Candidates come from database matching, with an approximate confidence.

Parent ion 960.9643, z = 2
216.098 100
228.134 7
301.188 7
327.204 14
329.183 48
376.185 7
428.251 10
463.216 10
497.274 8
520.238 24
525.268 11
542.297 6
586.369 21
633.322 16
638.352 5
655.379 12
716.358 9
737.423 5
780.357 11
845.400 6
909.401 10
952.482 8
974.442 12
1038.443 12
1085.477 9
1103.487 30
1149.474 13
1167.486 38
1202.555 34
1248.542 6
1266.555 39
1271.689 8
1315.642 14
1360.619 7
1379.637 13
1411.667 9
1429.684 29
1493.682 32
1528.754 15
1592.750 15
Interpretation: TNIVNLVEEEM(+15.99)LGSNDK
Probability correct: 99%
Modifications: oxidation on M11
Molecular formula: C79H133N21O32S
Theoretical neutral mass: 1919.9146 Da
Error: -0.3 ppm
Share of listed intensity explained: 90%
Bond coverage: 13 of 16
Neutral mass: 1919.914 Da
Interpreted peaks: 216.098 b2; 228.134 internal NI; 301.188 a3; 327.204 internal NIV; 329.183 b3; 376.185 y3; 428.251 b4; 463.216 y4; 520.238 y5; 525.268 b5-NH3; 542.297 b5; 633.322 y6; 638.352 b6-NH3; 655.379 b6; 716.358 y7-CH4SO; 737.423 b7-NH3; 780.357 y7; 845.400 y8-CH4SO; 909.401 y8; 974.442 y9-CH4SO; 1038.443 y9; 1103.487 y10-CH4SO; 1149.474 y10-H2O; 1167.486 y10; 1202.555 y11-CH4SO; 1248.542 y11-H2O; 1266.555 y11; 1315.642 y12-CH4SO; 1379.637 y12; 1429.684 y13-CH4SO; 1493.682 y13; 1528.754 y14-CH4SO; 1592.750 y14

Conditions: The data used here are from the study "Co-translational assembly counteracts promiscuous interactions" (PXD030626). Sample: Saccharomyces cerevisiae. The study asks whether structural motifs in yeast nucleoporins drive co-translational assembly of nuclear pore subcomplexes. Quantitative mass spectrometry of StrepII-tagged Nsp1 pull-downs compared complex composition between Nup57 wild-type and Nup57 mutant strains (alpha-beta domain deletion and CCS1 chimeras with Nup82). Conditions of this sample: material: affinity pull-down eluate. Proteolytic enzyme: trypsin. Acquisition was done on Orbitrap Fusion Lumos. The peak lists were processed by MaxQuant, which moves fragments of known charge to their 1+ m/z.